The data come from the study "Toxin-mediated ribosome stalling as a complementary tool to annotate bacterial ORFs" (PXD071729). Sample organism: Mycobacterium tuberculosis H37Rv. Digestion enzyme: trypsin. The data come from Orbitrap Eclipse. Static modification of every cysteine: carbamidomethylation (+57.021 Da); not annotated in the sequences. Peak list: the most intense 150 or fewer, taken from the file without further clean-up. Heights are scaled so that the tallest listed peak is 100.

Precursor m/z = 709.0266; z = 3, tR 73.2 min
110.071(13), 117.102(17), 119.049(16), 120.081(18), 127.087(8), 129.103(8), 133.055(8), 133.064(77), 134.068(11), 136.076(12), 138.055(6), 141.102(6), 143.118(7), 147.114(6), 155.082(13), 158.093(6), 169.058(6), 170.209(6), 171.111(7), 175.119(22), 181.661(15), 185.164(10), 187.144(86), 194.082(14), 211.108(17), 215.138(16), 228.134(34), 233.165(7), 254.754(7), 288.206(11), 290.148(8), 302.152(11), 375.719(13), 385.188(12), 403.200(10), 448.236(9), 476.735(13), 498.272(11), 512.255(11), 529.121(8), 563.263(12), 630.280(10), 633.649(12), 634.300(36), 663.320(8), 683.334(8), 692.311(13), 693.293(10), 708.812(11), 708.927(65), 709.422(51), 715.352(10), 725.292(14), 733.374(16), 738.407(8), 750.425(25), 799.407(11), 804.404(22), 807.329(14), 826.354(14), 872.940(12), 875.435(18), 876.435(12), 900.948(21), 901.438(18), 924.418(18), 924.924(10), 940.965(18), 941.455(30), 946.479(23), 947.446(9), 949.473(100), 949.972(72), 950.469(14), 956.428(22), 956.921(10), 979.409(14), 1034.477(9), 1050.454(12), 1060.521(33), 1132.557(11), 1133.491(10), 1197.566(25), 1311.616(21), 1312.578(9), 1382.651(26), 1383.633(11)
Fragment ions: 175.119: y1, 448.236: y3, 634.300: y5, 733.374: y6, 804.404: y7, 875.435: y8, 946.479: y9, 1060.521: y10, 1197.566: y11, 1311.616: y12, 1382.651: y13, 900.948: y17^2, 949.473: y18^2, 228.134: b2, 158.093: y1-NH3, 715.352: y6-H2O, 940.965: y18-NH3^2, 211.108: b2-NH3, 512.255: b5-NH3, 302.152: internal PGF, 403.200: internal PGFT, 110.071: Imm-H, 120.081: Imm-F, 876.435: y8 M+1, 949.972: y18^2 M+1, 950.469: y18^2 M+2
Match: VQPGFTIANHNAAAVGEICR
Conf.: very high, 99%
Mods: only the fixed ones | Chemical formula: C91H145N29O28S | Precursor mass error: +2.1 ppm | Matched intensity: 40% | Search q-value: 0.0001 | Protein match: Putative HTH-type transcriptional regulator Rv0890c (Rv0890c, P9WMG1) | Measured neutral mass: 2124.058 Da | Order not fixed by the main ion series: V1-Q2, G4-I7, G16-E17, I18-C19